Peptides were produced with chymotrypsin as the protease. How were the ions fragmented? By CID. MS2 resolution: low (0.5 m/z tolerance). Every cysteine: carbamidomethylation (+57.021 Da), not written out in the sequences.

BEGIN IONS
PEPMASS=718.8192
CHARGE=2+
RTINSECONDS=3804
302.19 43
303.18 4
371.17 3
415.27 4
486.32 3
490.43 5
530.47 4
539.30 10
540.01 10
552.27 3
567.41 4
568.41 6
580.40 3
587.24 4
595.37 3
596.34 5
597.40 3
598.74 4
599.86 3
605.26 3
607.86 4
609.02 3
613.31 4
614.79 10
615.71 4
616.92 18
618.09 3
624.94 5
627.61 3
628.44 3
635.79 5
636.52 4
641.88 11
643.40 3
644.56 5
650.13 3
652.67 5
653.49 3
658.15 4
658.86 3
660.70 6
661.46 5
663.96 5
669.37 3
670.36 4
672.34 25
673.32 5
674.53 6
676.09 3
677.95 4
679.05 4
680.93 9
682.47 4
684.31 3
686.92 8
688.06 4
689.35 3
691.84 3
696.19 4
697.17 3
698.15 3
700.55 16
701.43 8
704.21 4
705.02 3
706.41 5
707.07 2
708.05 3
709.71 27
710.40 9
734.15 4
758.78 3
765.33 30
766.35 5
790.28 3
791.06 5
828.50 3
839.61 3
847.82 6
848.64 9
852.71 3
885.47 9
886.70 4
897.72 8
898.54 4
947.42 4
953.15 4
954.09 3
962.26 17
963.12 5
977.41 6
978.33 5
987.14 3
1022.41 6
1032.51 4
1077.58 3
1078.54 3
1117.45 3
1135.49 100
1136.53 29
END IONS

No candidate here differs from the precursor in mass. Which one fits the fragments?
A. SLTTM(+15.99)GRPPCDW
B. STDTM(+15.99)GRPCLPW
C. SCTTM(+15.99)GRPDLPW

Option B, STDTM(+15.99)GRPCLPW. b and y ions matched to peaks: 7 for A, 15 for B and 11 for C.

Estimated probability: 99%
Peaks accounted for:
302.19 → y2
415.27 → y3
552.27 → b5
616.92 → b11^2
672.34 → y5
673.32 → y5 M+1
709.71 → prec-H2O^2
765.33 → b7
766.35 → b7 M+1
828.50 → y6
885.47 → y7
1022.41 → b9
1032.51 → y8
1117.45 → b10-H2O
1135.49 → b10
1136.53 → b10 M+1